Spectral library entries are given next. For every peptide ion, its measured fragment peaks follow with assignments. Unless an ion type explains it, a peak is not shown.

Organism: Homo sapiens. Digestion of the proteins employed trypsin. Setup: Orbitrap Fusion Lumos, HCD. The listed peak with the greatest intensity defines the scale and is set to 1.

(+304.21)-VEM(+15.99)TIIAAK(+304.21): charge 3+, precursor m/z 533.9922
157.133,0.075 <int(IA-CO)> | 185.128,0.041 <int(IA)> | 259.075,0.039 <int(EM(+15.99)-H2O)> | 277.085,0.151 <int(EM(+15.99))> | 305.214,0.083 <intact tag> | 376.288,0.049 <a1> |
404.283,0.501 <b1> | 451.320,0.667 <y1> | 522.358,0.878 <y2> | 593.395,1.000 <y3> | 616.363,0.082 <b3-CH4SO> | 680.361,0.447 <b3> |
706.479,0.763 <y4> | 717.411,0.163 <b4-CH4SO> | 753.414,0.097 <a4> | 763.399,0.530 <b4-H2O> | 781.409,0.967 <b4> | 830.495,0.066 <b5-CH4SO> |
866.499,0.055 <a5> | 876.483,0.067 <b5-H2O> | 894.493,0.333 <b5>
Reliability: very high, 99%

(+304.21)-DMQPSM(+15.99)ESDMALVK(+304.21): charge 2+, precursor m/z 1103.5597
305.214,0.116 <intact tag> | 420.242,0.446 <b1> | 451.320,0.794 <y1> | 550.389,0.393 <y2> | 551.282,0.251 <b2> | 651.347,0.239 <a3> |
663.473,0.268 <y3> | 679.341,1.000 <b3> | 734.510,0.156 <y4> | 865.550,0.192 <y5> | 1067.610,0.109 <y7> | 1068.611,0.120 <y7 isotope> |
1463.775,0.144 <y11-CH4SO>
Reliability: very high, 99%

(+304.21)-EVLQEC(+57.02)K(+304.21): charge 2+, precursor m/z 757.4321
305.215,0.584 <intact tag> | 406.262,0.182 <a1> | 434.258,1.000 <b1> | 451.321,0.558 <y1> | 505.332,0.147 <a2> | 533.326,0.702 <b2> |
611.352,0.478 <y2> | 618.415,0.081 <a3> | 646.410,0.515 <b3> | 740.395,0.419 <y3> | 746.474,0.064 <a4> | 774.469,0.489 <b4> |
851.433,0.133 <y4-NH3> | 852.432,0.143 <y4-NH3 isotope> | 868.453,0.305 <y4> | 903.512,0.337 <b5> | 981.537,0.279 <y5> | 1063.545,0.095 <b6> |
1080.604,0.117 <y6>
Reliability: very high, 99%